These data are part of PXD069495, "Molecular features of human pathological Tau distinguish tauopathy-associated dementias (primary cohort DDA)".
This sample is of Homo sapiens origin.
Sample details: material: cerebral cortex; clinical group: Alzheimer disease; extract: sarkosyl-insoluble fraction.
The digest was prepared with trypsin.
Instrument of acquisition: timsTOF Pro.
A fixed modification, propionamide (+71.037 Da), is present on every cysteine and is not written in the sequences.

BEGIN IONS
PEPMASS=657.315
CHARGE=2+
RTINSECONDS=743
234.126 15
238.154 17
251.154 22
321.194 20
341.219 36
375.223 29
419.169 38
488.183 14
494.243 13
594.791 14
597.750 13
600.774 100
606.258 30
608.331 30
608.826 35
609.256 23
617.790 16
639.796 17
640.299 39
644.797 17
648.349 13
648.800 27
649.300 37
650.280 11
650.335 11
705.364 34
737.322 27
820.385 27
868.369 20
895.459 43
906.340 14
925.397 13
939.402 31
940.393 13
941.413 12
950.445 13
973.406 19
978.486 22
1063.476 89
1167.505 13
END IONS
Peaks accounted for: y3 = 375.223, y6 = 705.364, y7 = 820.385, y9 = 1063.476, y10^2+ = 600.774, b2 = 251.154, b4 = 494.243, b5 = 609.256, b6 = 737.322, b7 = 868.369, b8 = 939.402, b10 = 1167.505, precursor-NH3^2+ = 648.800, precursor-NH3^2+ 13C = 649.300
Best candidate: LHNEDQMAVEK (0.99)
Share of listed intensity explained: 48% | Cleavages seen: 8 of 10 | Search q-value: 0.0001 | From protein: Transaldolase (TALDO1, P37837) | Taxon: Homo sapiens | Neutral mass: 1312.615 Da | Termini: one end was not made by the enzyme | Order not shown by the fragments: N3-E4, V9-E10